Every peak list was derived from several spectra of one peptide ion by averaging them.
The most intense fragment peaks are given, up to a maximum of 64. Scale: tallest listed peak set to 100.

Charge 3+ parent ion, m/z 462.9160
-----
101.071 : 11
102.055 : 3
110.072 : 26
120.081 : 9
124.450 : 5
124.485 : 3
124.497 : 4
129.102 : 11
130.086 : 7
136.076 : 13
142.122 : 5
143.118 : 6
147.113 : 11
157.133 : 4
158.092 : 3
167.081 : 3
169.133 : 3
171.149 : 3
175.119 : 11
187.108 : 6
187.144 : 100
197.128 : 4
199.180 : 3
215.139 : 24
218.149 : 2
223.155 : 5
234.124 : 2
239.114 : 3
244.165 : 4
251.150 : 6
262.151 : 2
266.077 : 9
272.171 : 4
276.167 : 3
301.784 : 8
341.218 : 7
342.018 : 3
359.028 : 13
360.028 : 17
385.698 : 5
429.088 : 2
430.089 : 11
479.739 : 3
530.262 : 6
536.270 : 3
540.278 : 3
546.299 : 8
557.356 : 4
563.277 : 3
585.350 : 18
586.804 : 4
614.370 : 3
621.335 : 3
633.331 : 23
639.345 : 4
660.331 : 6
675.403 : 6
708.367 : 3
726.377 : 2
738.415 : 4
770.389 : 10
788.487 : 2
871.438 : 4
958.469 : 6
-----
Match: TLLTSTHSGNISR (confidence 0.99)
Modified residues: none; Molecular formula: C57H99N19O21; Explained intensity: 47%; Protein match: Periplasmic murein peptide-binding protein MppA (mppA, P77348); Position in protein: 448-460
Matched peaks:
175.119 → y1 +R
262.151 → y2 +S
546.299 → y5 +GNI
633.331 → y6 +S
770.389 → y7 +H
385.698 → y7^2+
871.438 → y8 +T
958.469 → y9 +S
479.739 → y9^2+
530.262 → y10^2+ +T
586.804 → y11^2+ +L
215.139 → b2 +TL
158.092 → y1-NH3
197.128 → b2-H2O
187.144 → a2
239.114 → TH internal
110.072 → imm(H)

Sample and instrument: The biological material was derived from Escherichia coli. Fragmentation = HCD.